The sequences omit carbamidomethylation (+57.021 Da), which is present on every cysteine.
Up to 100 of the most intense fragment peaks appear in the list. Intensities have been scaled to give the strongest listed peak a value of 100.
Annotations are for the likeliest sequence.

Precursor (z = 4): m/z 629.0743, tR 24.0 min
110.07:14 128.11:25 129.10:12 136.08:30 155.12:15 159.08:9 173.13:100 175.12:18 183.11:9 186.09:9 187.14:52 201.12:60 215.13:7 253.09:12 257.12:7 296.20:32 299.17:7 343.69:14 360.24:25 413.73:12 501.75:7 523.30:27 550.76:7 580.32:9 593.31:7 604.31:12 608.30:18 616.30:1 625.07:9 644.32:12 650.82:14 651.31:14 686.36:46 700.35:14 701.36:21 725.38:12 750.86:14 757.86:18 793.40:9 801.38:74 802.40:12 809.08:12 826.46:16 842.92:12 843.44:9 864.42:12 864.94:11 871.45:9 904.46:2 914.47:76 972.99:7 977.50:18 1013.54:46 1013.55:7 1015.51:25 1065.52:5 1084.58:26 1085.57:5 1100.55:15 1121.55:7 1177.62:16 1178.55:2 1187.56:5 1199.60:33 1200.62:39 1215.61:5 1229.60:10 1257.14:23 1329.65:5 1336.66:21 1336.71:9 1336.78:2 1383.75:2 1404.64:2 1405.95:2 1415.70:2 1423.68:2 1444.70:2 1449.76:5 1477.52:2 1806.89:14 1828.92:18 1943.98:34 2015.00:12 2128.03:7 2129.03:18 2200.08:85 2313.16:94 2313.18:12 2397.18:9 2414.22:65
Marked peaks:
y1 +R: 175.12
y3 +GK: 360.24
y4 +Y: 523.30
y5 +Y: 686.36
y5^2: 343.69
y6 +D: 801.38
y7 +L: 914.47
y8 +V: 1013.54
y9 +A: 1084.58
y10 +D: 1199.60
y11 +H: 1336.66
y12 +I: 1449.76
y12^2: 725.38
y15 +DEL: 1806.89
y16 +H: 1943.98
y17 +A: 2015.00
y18 +N: 2129.03
y19 +A: 2200.08
y19^2: 1100.55
y20 +I: 2313.16
y21 +T: 2414.22
y21^4: 604.31
b2 +VT: 201.12
b11: 1177.62
b14^2 +HDA: 750.86
y21-17: 2397.18
b2-18: 183.11
b3-18: 296.20
a2: 173.13
prec^2: 1257.14
int. AN: 186.09
int. HD: 253.09
immonium H: 110.07
immonium Y: 136.08
Best match: VTIANAHDELIHDAVLDYYGKR 99%
Mods: none
Formula: C112H173N31O35
Monoisotopic mass: 2512.2710 Da
Error: -1.2 ppm
Share of listed intensity explained: 65%
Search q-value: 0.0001
Residues whose order the peaks leave open: D8-L10, G20-K21

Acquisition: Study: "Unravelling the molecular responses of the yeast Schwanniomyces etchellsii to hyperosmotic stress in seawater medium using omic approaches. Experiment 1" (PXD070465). Sample conditions: organism: Schwanniomyces etchellsii; strain: CECT 11406; material: yeast cells. The enzyme used for digestion was trypsin. Mass spectrometer used: TripleTOF 6600+.